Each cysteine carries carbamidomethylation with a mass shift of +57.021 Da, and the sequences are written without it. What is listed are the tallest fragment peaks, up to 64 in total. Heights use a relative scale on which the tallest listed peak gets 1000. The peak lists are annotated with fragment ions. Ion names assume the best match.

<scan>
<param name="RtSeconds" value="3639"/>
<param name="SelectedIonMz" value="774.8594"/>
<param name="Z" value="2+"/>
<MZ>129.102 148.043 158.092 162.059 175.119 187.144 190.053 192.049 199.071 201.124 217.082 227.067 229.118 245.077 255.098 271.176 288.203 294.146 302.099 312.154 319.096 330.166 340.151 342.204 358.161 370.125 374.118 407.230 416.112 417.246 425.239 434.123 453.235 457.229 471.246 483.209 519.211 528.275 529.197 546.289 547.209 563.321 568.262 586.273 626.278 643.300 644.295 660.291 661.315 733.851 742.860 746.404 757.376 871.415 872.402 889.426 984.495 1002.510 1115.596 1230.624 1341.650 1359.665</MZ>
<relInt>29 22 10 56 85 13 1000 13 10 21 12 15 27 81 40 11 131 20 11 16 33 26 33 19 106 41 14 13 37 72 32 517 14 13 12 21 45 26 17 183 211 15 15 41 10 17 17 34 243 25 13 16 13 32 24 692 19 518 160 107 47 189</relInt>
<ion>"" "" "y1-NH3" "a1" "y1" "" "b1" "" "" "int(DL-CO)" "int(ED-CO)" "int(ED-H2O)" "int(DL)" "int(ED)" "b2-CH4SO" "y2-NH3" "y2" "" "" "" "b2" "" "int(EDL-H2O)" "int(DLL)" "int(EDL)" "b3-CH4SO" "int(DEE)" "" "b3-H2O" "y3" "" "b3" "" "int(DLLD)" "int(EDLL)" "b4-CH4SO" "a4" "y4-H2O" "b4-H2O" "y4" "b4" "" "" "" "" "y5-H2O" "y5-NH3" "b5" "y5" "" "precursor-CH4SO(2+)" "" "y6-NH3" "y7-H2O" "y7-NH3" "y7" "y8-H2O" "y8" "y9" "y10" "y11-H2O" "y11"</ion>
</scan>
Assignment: (ac)-M(ox)EDLLDLDEELR
Confidence: very strong
PTMs: acetylation on the N-terminus and oxidation on M1 | Calculated mass: 1547.7025 Da | Mass error: +1.1 ppm | Explained intensity: 94% | From protein: Intraflagellar transport protein 43 homolog (IFT43, Q96FT9) | Organism: Homo sapiens | Observed mass: 1547.704 Da | Order taken from the database: D6-L7

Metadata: The sample comes from Homo sapiens. The protease here was trypsin. How were the ions fragmented? By HCD.